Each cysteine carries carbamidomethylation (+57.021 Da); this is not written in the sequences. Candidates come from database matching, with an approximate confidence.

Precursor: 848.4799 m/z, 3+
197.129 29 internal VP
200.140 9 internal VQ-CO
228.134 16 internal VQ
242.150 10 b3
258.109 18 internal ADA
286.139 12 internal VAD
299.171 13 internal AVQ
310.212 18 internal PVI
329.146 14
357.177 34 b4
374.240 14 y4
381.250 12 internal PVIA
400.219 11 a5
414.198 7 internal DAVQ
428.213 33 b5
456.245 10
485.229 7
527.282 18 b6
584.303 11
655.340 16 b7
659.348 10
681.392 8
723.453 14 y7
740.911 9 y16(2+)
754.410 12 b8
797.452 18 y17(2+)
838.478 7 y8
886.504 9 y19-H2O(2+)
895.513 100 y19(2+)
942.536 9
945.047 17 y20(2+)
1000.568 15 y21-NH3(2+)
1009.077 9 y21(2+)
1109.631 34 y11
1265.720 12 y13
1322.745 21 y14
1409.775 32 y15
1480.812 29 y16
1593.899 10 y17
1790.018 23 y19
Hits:
1. AVADAVQVPVIASGGVGTLDHLVAGVK [99%]
PTMs: none
Formula: C113H191N31O35
Precursor mass error: +2.4 ppm
Cleavages seen: 15 of 26
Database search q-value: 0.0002
Protein: Imidazole glycerol phosphate synthase subunit HisF (hisF, A0A3G8M6Y9)
Location: 190-216
Order taken from the database: A1-A3, P9-V10, G15-V16, G17-L19, H21-V23, A24-K27

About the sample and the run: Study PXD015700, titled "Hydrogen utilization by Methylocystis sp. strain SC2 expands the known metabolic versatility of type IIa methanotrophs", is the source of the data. This one is from Methylocystis hydrogenophila. Experimental condition: strain: SC2; material: cells. Protein digestion was performed with trypsin. Instrument used: Q Exactive.